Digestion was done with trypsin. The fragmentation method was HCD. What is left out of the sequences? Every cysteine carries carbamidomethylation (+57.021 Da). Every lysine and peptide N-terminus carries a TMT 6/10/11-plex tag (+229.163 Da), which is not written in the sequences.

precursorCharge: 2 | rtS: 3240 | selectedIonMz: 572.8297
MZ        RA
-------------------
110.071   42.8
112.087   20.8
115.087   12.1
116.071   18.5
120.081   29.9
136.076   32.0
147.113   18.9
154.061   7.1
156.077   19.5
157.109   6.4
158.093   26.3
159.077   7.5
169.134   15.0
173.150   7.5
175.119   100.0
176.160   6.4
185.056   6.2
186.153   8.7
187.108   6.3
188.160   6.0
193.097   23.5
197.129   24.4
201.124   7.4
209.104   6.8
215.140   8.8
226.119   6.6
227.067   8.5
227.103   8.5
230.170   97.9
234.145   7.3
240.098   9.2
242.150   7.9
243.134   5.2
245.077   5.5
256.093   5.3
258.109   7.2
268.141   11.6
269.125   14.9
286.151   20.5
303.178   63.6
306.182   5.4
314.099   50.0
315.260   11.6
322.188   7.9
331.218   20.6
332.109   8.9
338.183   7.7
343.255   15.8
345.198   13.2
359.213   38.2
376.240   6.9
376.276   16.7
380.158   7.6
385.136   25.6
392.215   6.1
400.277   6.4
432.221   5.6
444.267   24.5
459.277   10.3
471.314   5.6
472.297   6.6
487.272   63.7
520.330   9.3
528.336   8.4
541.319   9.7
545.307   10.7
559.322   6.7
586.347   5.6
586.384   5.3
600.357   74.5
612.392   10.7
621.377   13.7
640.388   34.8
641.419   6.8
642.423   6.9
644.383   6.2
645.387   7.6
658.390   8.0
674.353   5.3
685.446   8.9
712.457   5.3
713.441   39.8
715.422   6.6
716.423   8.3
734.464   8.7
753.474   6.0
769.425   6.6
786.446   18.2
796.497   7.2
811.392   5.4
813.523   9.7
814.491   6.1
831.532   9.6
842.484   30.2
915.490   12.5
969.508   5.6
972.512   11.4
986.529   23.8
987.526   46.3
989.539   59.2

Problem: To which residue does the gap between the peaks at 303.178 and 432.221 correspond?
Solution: For a gap of 129.043, the match is glutamate (E), with residue mass 129.043.

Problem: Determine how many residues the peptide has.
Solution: Residues: 7.

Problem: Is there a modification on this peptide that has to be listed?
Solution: No, nothing to report.

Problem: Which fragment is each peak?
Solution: y1 +R = 175.12, y2 +Q = 303.18, y3 +E = 432.22, y4 +L = 545.31, y5 +L = 658.39, y6 +Q = 786.45, b1 +E = 359.21, b2 +Q = 487.27, b3 +L = 600.36, b4 +L = 713.44, b5 +E = 842.48, y1-18 = 157.11, y1-17 = 158.09, y2-17 = 286.15, y6-17 = 769.43, a1 = 331.22, a2 = 459.28, a4 = 685.45, a5 = 814.49, imm R-17 = 112.09, whole tag = 230.17

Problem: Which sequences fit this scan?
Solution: EQLLEQR
How sure: 0.99
Other possibilities: nothing close

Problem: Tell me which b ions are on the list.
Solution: b1, b2, b3, b4 and b5.